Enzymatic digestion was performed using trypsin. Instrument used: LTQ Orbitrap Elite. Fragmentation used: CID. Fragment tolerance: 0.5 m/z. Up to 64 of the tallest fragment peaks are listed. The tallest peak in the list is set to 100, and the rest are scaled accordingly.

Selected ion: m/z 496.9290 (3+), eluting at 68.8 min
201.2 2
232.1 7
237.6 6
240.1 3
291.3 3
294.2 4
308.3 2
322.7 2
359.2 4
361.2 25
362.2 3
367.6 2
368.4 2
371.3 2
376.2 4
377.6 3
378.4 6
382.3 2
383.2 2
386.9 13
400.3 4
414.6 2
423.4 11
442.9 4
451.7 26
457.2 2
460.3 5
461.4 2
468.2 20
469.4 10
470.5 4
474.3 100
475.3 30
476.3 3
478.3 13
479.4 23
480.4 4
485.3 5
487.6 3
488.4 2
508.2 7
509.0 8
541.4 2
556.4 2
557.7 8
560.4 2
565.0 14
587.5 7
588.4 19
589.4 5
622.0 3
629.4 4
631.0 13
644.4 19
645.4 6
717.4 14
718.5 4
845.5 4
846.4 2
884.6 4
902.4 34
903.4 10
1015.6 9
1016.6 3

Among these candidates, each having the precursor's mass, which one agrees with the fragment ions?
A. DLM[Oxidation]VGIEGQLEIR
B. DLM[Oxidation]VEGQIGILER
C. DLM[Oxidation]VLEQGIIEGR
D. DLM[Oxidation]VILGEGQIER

DLM[Oxidation]VLEQGIIEGR, choice C.

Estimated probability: 99%
Peaks accounted for:
232.1: y2
361.2: y3
474.3: y4
237.6: y4++
587.5: y5
294.2: y5++
644.4: y6
322.7: y6++
386.9: y7++
631.0: y11++
376.2: b3
588.4: b5
717.4: b6
845.5: b7
423.4: b7++
902.4: b8
1015.6: b9
565.0: b10++
629.4: b11++
201.2: a2
560.4: a5
451.7: b8++ or y8++
362.2: y3 isotope
589.4: b5 isotope
645.4: y6 isotope
718.5: b6 isotope
846.4: b7 isotope
903.4: b8 isotope
1016.6: b9 isotope